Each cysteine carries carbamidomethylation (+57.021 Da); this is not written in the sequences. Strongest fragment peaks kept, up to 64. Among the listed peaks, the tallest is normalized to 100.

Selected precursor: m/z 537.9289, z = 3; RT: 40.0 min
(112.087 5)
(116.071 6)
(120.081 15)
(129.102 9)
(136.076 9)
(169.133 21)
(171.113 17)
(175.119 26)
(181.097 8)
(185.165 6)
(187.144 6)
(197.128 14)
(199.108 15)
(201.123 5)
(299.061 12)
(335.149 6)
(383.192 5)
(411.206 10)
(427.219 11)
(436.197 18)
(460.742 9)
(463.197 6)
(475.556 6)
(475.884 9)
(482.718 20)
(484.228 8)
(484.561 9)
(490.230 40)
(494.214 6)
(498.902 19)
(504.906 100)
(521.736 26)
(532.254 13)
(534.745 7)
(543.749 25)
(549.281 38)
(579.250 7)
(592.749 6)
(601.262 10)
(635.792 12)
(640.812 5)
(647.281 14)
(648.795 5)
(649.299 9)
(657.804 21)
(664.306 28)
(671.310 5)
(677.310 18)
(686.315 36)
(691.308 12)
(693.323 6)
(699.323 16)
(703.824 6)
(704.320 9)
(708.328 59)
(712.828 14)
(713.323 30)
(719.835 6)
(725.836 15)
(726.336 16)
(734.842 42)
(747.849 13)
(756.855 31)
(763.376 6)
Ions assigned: no ion series assigned
Candidate: unknown
Neutral mass: 1610.765 Da

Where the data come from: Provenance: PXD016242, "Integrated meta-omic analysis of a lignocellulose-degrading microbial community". The digest was prepared with trypsin. Fragment spectra were generated by HCD and measured on Q Exactive.